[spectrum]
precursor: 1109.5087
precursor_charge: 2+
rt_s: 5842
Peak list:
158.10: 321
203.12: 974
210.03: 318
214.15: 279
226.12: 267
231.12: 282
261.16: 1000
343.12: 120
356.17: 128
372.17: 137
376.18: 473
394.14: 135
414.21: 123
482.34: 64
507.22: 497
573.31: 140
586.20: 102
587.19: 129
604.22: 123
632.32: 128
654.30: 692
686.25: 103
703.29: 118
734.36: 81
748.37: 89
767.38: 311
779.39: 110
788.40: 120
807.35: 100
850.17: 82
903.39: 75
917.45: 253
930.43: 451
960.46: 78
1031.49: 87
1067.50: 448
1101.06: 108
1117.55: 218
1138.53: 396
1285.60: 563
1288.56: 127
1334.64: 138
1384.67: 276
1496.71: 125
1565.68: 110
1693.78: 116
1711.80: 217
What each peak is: y2 261.16, a2 203.12, y5 654.30, y10 1285.60, y4 507.22, y3 376.18, y7 930.43, y8 1067.50, y9 1138.53, y6 767.38, b2 231.12, y11 1384.67, b15 1711.80, int. AHY 372.17, int. FMD 394.14, int. FAH 356.17, b12 1288.56, y12-17 1496.71, int. HYI 414.21, b15-18 1693.78, y12-18^2 748.37
Top hit: MVSGTDNEVFAHYIFMDNK
Posterior probability: 0.90
Modifications: none
Precursor mass error: +7.1 ppm
Backbone bonds with an ion: 11 of 18
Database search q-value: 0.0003
Protein match: Apolipoprotein B-100 (LOC106571178, A0A1S3M854)
Taxon: Salmo salar
Observed mass: 2217.003 Da
Stretches of unproven order: M1-V2, S3-E8, N18-K19

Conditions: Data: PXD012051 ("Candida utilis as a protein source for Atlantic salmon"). Taxonomy: Salmo salar. Sample details: material: blood plasma. Protein cleavage by trypsin. Spectra from Q Exactive.